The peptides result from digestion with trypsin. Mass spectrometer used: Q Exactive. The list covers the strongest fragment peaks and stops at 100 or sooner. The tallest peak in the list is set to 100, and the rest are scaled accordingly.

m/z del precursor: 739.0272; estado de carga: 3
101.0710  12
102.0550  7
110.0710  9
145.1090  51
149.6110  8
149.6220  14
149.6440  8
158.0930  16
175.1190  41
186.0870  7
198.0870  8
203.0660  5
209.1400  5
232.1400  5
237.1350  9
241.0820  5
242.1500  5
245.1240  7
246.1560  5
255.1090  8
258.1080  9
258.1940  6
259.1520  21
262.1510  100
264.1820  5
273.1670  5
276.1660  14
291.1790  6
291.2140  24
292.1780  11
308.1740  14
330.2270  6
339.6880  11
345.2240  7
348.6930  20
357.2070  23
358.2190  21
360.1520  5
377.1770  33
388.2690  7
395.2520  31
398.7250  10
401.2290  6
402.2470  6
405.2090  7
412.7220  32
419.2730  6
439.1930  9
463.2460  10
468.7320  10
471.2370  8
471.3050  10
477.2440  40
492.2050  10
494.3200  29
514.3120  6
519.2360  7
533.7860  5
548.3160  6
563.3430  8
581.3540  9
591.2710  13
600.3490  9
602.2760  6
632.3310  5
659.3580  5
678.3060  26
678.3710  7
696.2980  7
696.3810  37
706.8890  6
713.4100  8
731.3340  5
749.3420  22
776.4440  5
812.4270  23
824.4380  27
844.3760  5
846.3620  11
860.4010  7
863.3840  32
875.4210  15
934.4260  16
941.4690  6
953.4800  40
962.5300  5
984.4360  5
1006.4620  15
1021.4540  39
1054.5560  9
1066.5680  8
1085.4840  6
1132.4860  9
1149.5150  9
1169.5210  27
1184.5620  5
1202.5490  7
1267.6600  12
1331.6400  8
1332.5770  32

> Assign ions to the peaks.
y1	175.1190
y2	262.1510
y3	377.1770
y4	492.2050
y5	591.2710
y6	678.3060
y7	749.3420
y8	863.3840
y9	934.4260
y10	1021.4540
y11	1149.5150
b1	258.1940
b2	395.2520
b3	494.3200
b4	581.3540
b4^2	291.1790
b5	696.3810
b5^2	348.6930
b6	824.4380
b6^2	412.7220
b7	953.4800
b7^2	477.2440
b8	1066.5680
b8^2	533.7860
y1-NH3	158.0930
y2-NH3	245.1240
y3-NH3	360.1520
y7-H2O	731.3340
y8-NH3	846.3620
y11-NH3	1132.4860
b4-H2O	563.3430
b5-H2O	678.3710
b5-H2O^2	339.6880
b7-NH3^2	468.7320
b10-H2O^2	632.3310
internal AN	186.0870
internal SD	203.0660
internal HV-CO	209.1400
internal HV	237.1350
internal LQ	242.1500
internal QE	258.1080
internal HVSD	439.1930
immonium Q	101.0710
immonium E	102.0550
immonium H	110.0710
whole tag	145.1090

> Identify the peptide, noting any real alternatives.
1. [iTRAQ4plex]-IHVSDQELQSANASVDDSR	99%

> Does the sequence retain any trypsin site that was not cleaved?
Missed sites: 0.

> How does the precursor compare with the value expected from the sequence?
Taking 739.0284 as the calculated m/z, the error equals -1.7 ppm.

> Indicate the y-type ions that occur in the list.
y1, y2, y3, y4, y5, y6, y7, y8, y9, y10 and y11.